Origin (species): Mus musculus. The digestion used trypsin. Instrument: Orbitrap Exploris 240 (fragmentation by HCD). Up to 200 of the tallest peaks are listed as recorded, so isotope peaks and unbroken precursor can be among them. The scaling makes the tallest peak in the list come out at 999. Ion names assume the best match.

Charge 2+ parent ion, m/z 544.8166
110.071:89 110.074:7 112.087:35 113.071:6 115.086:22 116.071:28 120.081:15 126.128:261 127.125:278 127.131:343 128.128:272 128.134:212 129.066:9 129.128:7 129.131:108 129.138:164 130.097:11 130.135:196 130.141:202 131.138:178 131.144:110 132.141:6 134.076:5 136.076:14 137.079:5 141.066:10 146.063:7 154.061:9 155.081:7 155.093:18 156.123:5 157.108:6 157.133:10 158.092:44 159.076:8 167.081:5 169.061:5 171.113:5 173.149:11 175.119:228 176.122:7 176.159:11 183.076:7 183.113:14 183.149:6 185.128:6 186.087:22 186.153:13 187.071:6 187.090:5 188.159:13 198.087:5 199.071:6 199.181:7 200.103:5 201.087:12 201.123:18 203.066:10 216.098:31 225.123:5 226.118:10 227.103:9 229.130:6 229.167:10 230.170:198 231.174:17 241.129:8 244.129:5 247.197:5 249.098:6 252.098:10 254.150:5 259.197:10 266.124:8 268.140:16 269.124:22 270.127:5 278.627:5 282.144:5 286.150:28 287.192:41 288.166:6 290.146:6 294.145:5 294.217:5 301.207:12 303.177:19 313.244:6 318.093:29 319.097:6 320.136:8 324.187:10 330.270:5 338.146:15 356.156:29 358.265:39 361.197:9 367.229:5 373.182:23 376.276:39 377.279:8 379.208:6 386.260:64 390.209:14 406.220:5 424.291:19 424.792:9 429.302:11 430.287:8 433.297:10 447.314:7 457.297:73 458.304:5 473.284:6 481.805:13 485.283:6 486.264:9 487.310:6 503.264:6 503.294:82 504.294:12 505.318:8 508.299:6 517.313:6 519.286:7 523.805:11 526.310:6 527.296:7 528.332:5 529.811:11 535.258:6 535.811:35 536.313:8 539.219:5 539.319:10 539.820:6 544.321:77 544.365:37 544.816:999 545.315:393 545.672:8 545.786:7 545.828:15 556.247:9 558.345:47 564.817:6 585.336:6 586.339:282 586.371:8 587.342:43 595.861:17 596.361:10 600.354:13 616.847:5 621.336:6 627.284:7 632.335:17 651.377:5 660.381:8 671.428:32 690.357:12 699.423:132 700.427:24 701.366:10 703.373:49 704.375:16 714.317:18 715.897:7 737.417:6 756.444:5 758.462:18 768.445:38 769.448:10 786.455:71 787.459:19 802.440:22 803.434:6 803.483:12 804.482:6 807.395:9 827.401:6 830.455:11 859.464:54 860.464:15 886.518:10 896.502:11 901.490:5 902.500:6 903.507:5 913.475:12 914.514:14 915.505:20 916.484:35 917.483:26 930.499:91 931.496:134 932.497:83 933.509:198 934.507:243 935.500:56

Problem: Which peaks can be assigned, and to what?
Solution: [(175.119, "y1"), (303.177, "y2"), (390.209, "y3"), (503.294, "y4"), (632.335, "y5"), (703.373, "y6"), (802.440, "y7"), (287.192, "b1"), (386.260, "b2"), (457.297, "b3"), (586.339, "b4"), (699.423, "b5"), (786.455, "b6"), (914.514, "b7"), (157.108, "y1-H2O"), (158.092, "y1-NH3"), (286.150, "y2-NH3"), (373.182, "y3-NH3"), (485.283, "y4-H2O"), (486.264, "y4-NH3"), (768.445, "b6-H2O"), (896.502, "b7-H2O"), (259.197, "a1"), (358.265, "a2"), (429.302, "a3"), (558.345, "a4"), (671.428, "a5"), (758.462, "a6"), (886.518, "a7"), (535.811, "precursor-H2O^2"), (544.816, "precursor^2"), (171.113, "internal-VA"), (183.076, "internal-AE-H2O"), (183.113, "internal-LS-H2O"), (198.087, "internal-SQ-H2O"), (201.087, "internal-AE"), (201.123, "internal-LS"), (216.098, "internal-SQ"), (112.087, "immonium R-NH3"), (230.170, "intact tag"), (126.128, "reporter ion"), (127.125, "reporter ion"), (127.131, "reporter ion"), (128.128, "reporter ion"), (128.134, "reporter ion"), (129.128, "reporter ion"), (129.131, "reporter ion"), (129.138, "reporter ion"), (130.135, "reporter ion"), (130.141, "reporter ion"), (131.138, "reporter ion"), (131.144, "reporter ion"), (132.141, "reporter ion M+1"), (176.122, "y1 M+1"), (231.174, "intact tag M+1"), (458.304, "b3 M+1"), (504.294, "y4 M+1"), (536.313, "precursor-H2O^2 M+1"), (545.315, "precursor^2 M+1"), (587.342, "b4 M+1"), (700.427, "b5 M+1"), (704.375, "y6 M+1"), (769.448, "b6-H2O M+1"), (787.459, "b6 M+1")]

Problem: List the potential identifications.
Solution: (tmt)-GVAELSQR
Reliability: 99%

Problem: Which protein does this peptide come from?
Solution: Solute carrier family 22 member 1 (Slc22a1, O08966), residues 54 to 61; it is shared, with other genes numbering 1.

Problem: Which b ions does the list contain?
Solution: b1, b2, b3, b4, b5, b6 and b7.

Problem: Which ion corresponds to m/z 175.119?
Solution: It is y1 at m/z 175.119: the last residue (R), charge 1+.